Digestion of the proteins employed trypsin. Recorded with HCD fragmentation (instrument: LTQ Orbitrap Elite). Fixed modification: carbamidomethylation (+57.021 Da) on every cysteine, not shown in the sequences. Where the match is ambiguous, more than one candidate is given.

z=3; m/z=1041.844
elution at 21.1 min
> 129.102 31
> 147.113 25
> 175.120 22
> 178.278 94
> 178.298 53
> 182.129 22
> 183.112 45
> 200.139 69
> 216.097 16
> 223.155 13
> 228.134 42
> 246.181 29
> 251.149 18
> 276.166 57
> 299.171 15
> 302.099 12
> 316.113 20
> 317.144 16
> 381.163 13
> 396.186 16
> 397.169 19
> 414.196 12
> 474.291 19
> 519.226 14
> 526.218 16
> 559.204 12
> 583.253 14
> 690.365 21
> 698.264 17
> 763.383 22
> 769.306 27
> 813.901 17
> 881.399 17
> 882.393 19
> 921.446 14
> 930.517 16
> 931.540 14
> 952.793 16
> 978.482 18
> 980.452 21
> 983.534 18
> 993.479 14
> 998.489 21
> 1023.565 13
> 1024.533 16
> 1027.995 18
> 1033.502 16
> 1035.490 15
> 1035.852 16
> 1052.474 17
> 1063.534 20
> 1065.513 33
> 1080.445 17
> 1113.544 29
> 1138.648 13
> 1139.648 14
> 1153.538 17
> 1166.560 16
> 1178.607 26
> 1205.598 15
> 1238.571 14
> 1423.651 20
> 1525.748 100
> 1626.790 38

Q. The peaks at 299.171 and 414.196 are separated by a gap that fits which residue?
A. With a residue mass of 115.027, aspartate (D) matches the gap of 115.025.

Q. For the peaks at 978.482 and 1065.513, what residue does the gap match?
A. The peaks are 87.031 apart, matching serine (S) with residue mass 87.032.

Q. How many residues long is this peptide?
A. Peptide length = 30 residues.

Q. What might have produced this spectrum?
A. {"QVADEGDALVAGGVSQTPSYLSCKSEVEVK": "99%"}

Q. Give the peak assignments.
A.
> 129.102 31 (y1-H2O)
> 147.113 25 (y1)
> 175.120 22 (none)
> 178.278 94 (none)
> 178.298 53 (none)
> 182.129 22 (none)
> 183.112 45 (none)
> 200.139 69 (a2)
> 216.097 16 (internal-SQ)
> 223.155 13 (none)
> 228.134 42 (b2)
> 246.181 29 (y2)
> 251.149 18 (none)
> 276.166 57 (none)
> 299.171 15 (b3)
> 302.099 12 (internal-DEG)
> 316.113 20 (internal-ADE)
> 317.144 16 (internal-SQT)
> 381.163 13 (none)
> 396.186 16 (b4-H2O)
> 397.169 19 (b4-NH3)
> 414.196 12 (b4)
> 474.291 19 (y4)
> 519.226 14 (none)
> 526.218 16 (b5-NH3)
> 559.204 12 (none)
> 583.253 14 (none)
> 690.365 21 (y6)
> 698.264 17 (b7-NH3)
> 763.383 22 (y13^2)
> 769.306 27 (b8-NH3)
> 813.901 17 (y14^2)
> 881.399 17 (b9-H2O)
> 882.393 19 (b9-NH3)
> 921.446 14 (y16^2)
> 930.517 16 (none)
> 931.540 14 (none)
> 952.793 16 (none)
> 978.482 18 (y8)
> 980.452 21 (b10-H2O)
> 983.534 18 (none)
> 993.479 14 (none)
> 998.489 21 (b10)
> 1023.565 13 (none)
> 1024.533 16 (none)
> 1027.995 18 (y19^2)
> 1033.502 16 (none)
> 1035.490 15 (none)
> 1035.852 16 (precursor-H2O^3)
> 1052.474 17 (b11-NH3)
> 1063.534 20 (y20^2)
> 1065.513 33 (y9)
> 1080.445 17 (none)
> 1113.544 29 (none)
> 1138.648 13 (none)
> 1139.648 14 (none)
> 1153.538 17 (none)
> 1166.560 16 (none)
> 1178.607 26 (y10)
> 1205.598 15 (none)
> 1238.571 14 (none)
> 1423.651 20 (none)
> 1525.748 100 (y13)
> 1626.790 38 (y14)

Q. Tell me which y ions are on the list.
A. y1, y2, y4, y6, y8, y9, y10, y13, y14, y16, y19 and y20.